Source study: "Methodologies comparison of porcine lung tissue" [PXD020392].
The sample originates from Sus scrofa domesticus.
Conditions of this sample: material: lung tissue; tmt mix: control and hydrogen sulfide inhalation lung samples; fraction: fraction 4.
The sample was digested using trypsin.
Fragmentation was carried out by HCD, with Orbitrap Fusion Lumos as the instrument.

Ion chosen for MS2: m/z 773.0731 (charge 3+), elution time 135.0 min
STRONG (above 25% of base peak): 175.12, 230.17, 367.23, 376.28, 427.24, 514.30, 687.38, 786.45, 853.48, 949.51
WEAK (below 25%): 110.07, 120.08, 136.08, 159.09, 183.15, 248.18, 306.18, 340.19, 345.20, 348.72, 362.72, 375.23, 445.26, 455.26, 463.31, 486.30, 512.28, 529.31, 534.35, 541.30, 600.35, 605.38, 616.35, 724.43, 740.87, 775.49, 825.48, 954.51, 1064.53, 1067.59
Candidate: [TMT6plex]-HFPIEIDTADYVSAGPSIR
Match confidence: confident, 99%
PTMs: a TMT 6/10/11-plex tag on the N-terminus; Elemental formula: C102[13C]4H162N25[15N]O32; Error: +0.9 ppm; Bonds covered: 14 of 18; Observed mass: 2316.197 Da; Residues the ladder does not order: I6-D7, T8-A9, G15-P16, S17-I18
Fragment annotation:
b2	514.30
cleaved tag	230.17
y7	687.38
b1	367.23
b5	853.48
b5²⁺	427.24
y1	175.12
y8	786.45
y9	949.51
Y immonium	136.08
b4	724.43
y5	529.31
b3²⁺	306.18
y10	1064.53
F immonium	120.08
y6	600.35
b7²⁺	541.30
b4²⁺	362.72
y5-NH3	512.28
H immonium	110.07
a2	486.30
y4-NH3	455.26
internal PIE	340.19
a5	825.48
y3	375.23